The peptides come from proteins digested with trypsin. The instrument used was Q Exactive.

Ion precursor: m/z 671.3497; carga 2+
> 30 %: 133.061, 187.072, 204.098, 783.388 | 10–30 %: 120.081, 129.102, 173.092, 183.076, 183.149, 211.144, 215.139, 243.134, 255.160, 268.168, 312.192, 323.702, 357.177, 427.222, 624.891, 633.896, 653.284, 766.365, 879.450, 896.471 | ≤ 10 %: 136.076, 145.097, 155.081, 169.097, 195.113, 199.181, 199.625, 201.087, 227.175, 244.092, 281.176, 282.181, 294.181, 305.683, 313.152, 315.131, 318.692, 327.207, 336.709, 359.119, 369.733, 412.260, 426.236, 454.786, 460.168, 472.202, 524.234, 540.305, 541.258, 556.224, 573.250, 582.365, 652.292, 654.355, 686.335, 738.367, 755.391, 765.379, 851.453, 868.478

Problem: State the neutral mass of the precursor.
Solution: Take the m/z, subtract 1.00728, multiply what remains by 2, and you get 1340.685 Da.

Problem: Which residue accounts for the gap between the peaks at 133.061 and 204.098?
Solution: gap=71.037; residue=alanine (A); residue mass=71.037

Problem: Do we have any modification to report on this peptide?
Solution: Modifications to report: none.

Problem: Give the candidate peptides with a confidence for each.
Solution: LPITDNELIEAN
Estimated confidence: very high, 98%
Not ruled out: none

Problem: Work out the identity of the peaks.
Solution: 133.061 is y1, 173.092 is int. EA-CO, 183.076 is int. EA-H2O, 183.149 is a2, 187.072 is y2-NH3, 199.181 is int. LI-CO, 201.087 is int. EA, 204.098 is y2, 211.144 is b2, 215.139 is int. IT, 227.175 is int. LI, 243.134 is int. EL, 244.092 is int. NE, 294.181 is int. PIT-H2O, 312.192 is int. PIT, 315.131 is y3-H2O, 357.177 is int. NEL, 359.119 is int. DNE, 427.222 is int. PITD, 460.168 is int. TDNE, 472.202 is int. DNEL, 540.305 is b5, 755.391 is a7, 765.379 is b7-H2O, 766.365 is b7-NH3, 783.388 is b7, 868.478 is a8, 879.450 is b8-NH3, 896.471 is b8

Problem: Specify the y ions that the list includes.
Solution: y1 and y2.

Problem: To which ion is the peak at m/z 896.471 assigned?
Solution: At m/z 896.471: b8, corresponding to the first 8 residues (LPITDNEL), charge 1+.

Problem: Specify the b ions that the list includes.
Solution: b2, b5, b7 and b8.